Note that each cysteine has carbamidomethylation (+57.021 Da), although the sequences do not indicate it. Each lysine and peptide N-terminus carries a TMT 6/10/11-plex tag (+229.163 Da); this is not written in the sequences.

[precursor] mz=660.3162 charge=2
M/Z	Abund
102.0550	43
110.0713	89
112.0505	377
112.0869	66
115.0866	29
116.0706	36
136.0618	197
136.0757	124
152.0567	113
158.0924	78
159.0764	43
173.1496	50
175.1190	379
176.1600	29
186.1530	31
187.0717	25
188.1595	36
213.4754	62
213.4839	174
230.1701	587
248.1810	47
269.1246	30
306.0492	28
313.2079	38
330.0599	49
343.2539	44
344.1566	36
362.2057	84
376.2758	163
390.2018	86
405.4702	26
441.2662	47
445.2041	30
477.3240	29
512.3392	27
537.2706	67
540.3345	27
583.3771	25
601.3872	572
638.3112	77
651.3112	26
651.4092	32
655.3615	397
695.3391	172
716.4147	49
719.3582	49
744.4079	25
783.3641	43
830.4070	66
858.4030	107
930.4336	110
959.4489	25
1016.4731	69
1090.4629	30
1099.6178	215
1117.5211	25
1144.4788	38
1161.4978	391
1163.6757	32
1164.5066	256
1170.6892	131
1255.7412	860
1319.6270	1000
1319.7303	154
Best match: CFTGYTGER
Assignment confidence: 99%
Calculated mass: 1318.6179 Da
Precursor error: -0.0 ppm
Matched intensity: 38%
Bond coverage: 7 of 8
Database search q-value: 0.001
Source protein: Epigen (EPGN, Q6UW88)
Position in protein: 86-94
Species: Homo sapiens
Observed mass: 1318.618 Da
Order not fixed by the main ion series: T3-G4
Annotated peaks: {"102.0550": "imm E", "112.0869": "imm R-NH3", "136.0757": "imm Y", "158.0924": "y1-NH3", "175.1190": "y1", "230.1701": "whole tag", "344.1566": "y3-NH3", "362.2057": "a1", "390.2018": "b1", "445.2041": "y4-NH3", "537.2706": "b2", "651.3112": "prec-H2O²⁺", "695.3391": "b4", "783.3641": "y7", "830.4070": "a5", "858.4030": "b5", "930.4336": "y8", "959.4489": "b6", "1016.4731": "b7", "1319.6270": "prec"}

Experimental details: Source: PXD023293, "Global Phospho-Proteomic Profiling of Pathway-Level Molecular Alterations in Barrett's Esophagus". Source species: Homo sapiens. Pilot study mapping proteome and phosphoproteome changes in Barrett's esophagus lesions versus paired adjacent normal squamous tissue and biopsies from non-Barrett's patients. Two cohorts of ten biopsies each (discovery, deeply fractionated; validation, shallow) were TMT-multiplexed, with phosphopeptide enrichment. Conditions of this sample: material: esophageal biopsy; multiplexed: Barrett's esophagus, paired adjacent normal and non-Barrett's control biopsies. Enzyme used for proteolysis: trypsin. The instrument used was Q Exactive HF-X. Note that fragments of known charge are reported as if singly charged.